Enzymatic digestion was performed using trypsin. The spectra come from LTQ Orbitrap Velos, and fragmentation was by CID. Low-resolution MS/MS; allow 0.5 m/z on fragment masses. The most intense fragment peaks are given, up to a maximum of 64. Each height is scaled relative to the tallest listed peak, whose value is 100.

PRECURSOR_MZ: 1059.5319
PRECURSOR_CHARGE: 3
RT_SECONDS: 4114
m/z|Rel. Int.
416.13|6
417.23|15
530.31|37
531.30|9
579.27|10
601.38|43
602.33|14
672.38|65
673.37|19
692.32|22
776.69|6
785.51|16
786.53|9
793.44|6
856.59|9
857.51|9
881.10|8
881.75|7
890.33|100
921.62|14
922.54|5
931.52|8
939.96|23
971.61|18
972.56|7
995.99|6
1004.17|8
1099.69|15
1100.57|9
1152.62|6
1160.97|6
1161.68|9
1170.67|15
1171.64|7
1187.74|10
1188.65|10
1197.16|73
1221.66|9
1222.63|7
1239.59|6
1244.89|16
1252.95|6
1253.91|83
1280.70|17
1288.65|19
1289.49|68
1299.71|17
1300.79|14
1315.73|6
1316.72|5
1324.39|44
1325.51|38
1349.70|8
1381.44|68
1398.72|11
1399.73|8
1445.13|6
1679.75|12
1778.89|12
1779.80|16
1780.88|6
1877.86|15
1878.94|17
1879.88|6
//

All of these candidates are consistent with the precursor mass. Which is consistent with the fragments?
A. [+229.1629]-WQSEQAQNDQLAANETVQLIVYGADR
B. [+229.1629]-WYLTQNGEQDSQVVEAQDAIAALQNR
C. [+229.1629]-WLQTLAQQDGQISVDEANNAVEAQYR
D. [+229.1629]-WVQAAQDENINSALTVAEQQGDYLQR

B = [+229.1629]-WYLTQNGEQDSQVVEAQDAIAALQNR. Ion matches (b and y): 5 for A, 22 for B, 3 for C and 4 for D.

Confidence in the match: secure, 99%
Interpreted peaks: y3 at 417.23, y4 at 530.31, y4 iso1 at 531.30, b2 at 579.27, y5 at 601.38, y5 iso1 at 602.33, y6 at 672.38, y6 iso1 at 673.37, b3 at 692.32, y7 at 785.51, y7 iso1 at 786.53, b4 at 793.44, y8 at 856.59, b13-H2O^2 at 881.10, b13^2 at 890.33, b5 at 921.62, b5 iso1 at 922.54, b14^2 at 939.96, y9 at 971.61, y9 iso1 at 972.56, b15^2 at 1004.17, y10 at 1099.69, y10 iso1 at 1100.57, b18^2 at 1160.97, y11 at 1170.67, y11 iso1 at 1171.64, b19-H2O^2 at 1187.74, b8 at 1221.66, b8 iso1 at 1222.63, b21^2 at 1288.65, y12 at 1299.71, y12 iso1 at 1300.79, b22^2 at 1324.39, b9 at 1349.70, y25^2 at 1381.44, y13 at 1398.72, y13 iso1 at 1399.73, b12 at 1679.75, b13 at 1778.89, b13 iso1 at 1779.80, b14 at 1877.86, b14 iso1 at 1878.94